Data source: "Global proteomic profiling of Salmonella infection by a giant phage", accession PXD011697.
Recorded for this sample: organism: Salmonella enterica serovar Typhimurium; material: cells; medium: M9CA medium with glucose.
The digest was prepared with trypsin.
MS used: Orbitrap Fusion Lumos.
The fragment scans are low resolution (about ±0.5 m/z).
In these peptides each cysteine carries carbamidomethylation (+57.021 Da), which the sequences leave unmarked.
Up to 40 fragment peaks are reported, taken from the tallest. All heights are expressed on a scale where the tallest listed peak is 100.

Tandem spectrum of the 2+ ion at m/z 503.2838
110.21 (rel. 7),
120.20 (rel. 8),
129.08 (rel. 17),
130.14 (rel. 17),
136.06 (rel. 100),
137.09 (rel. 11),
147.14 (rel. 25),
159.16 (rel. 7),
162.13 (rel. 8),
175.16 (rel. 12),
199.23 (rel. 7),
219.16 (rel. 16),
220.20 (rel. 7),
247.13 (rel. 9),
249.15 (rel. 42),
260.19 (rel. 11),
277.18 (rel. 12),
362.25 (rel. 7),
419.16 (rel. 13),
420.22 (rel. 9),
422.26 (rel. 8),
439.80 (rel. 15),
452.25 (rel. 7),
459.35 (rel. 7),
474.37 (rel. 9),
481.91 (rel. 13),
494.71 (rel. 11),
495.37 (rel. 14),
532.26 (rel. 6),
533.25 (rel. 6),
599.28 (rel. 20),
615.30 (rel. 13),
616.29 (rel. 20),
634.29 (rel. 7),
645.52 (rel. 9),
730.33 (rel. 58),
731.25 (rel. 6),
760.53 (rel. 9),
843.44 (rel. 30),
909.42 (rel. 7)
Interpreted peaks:
147.14 y1 +K
260.19 y2 +I
474.37 y4 +TL
247.13 b2 +[Delta:H(2)C(2)]-YG
362.25 b3 +D
419.16 b4 +G
532.26 b5 +I
129.08 y1-H2O
130.14 y1-NH3
615.30 b6-H2O
162.13 a1
219.16 a2
136.06 Y immonium
Candidates, best first:
#1 [Delta:H(2)C(2)]-YGDGITLIK, fairly confident
Calculated monoisotopic mass: 1004.5542 Da
Matched intensity: 41%
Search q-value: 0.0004
Measured neutral mass: 1004.553 Da
Stretches of unproven order: Y1-G2, T6-L7